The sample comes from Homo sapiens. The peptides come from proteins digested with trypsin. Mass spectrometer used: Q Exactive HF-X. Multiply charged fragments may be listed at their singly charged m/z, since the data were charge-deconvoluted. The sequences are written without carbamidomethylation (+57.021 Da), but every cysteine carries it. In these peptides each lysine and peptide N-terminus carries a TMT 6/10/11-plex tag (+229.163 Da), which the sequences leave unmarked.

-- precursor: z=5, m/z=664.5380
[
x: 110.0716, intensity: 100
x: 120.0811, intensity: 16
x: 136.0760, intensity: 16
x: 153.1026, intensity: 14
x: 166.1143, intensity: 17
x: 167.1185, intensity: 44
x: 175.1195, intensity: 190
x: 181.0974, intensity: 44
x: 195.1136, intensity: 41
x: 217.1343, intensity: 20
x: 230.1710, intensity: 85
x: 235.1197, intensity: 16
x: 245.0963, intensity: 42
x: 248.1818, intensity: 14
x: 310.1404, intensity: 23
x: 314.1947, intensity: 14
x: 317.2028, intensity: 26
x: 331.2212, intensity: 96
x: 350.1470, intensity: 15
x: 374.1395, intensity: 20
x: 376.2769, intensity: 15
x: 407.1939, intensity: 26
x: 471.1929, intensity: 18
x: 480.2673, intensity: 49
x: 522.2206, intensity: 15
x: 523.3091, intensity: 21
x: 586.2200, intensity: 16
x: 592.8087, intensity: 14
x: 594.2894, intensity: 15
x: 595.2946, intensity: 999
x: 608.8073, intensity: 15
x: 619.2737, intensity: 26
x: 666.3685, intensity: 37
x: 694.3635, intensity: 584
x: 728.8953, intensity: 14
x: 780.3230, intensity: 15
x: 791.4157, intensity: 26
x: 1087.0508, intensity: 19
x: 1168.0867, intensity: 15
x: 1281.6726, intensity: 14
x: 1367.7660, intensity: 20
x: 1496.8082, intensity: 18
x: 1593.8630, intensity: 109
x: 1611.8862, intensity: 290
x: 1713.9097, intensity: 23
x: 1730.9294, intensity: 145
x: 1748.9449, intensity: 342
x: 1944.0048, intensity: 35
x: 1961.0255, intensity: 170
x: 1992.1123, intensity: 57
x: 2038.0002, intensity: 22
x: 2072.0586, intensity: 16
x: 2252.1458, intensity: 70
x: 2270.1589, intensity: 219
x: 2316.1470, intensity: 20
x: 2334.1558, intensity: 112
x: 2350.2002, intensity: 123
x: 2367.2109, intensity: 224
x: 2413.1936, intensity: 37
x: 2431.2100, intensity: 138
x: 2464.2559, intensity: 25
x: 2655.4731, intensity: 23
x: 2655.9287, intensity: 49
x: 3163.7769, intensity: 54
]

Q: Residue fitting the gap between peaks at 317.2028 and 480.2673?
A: That is a gap of 163.0645, so it matches tyrosine (Y) (residue mass 163.0633).

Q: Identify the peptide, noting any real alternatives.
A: SYDVPPPPM[Oxidation]EPDHPFYSNISKDRR (confident)

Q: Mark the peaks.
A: imm. H (110.07), imm. F (120.08), imm. Y (136.08), y2++ (166.11), int PP-CO (167.12), y1 (175.12), int PP (195.11), intact tag (230.17), int HP (235.12), int PM[Oxidation] (245.10), y2-NH3 (314.19), b1 (317.20), y2 (331.22), int PDH (350.15), int PM[Oxidation]E (374.14), int PPM[Oxidation]E (471.19), b2 (480.27), int PM[Oxidation]EPD (586.22), b3 (595.29), a4 (666.37), b4 (694.36), b5 (791.42), y9 (1367.77), y11-H2O (1593.86), y11 (1611.89), y12-H2O (1730.93), y12 (1748.94), y14-NH3 (1944.00), y14 (1961.03), y15-H2O (2072.06), y17-CH4SO (2270.16), y17-H2O (2316.15), y17 (2334.16), y18-CH4SO (2367.21), y18-H2O (2413.19), y18 (2431.21), y19-CH4SO (2464.26)